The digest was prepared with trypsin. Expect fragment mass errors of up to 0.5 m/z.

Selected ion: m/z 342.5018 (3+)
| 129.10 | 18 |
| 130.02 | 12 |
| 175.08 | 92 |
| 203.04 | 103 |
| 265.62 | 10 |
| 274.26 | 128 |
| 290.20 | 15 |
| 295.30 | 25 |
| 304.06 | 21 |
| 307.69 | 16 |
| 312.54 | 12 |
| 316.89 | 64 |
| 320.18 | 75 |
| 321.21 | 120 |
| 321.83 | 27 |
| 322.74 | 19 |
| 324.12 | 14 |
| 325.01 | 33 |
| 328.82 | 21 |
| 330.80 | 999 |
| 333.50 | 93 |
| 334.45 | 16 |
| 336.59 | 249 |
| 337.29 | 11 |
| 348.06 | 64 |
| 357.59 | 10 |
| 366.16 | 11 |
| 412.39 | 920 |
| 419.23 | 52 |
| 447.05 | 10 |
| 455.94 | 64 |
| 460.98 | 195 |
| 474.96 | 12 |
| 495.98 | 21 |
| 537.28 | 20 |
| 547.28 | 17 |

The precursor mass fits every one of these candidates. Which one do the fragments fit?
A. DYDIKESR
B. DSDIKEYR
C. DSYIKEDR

Result: C, DSYIKEDR.

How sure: 99%
Explained peaks: y5^2 330.80, y6^2 412.39, prec-H2O^3 336.59, y4^2 274.26, b2 203.04, y1 175.08, y7^2 455.94, b3-H2O 348.06, y3 419.23, y5-H2O^2 321.83, b5-H2O^2 295.30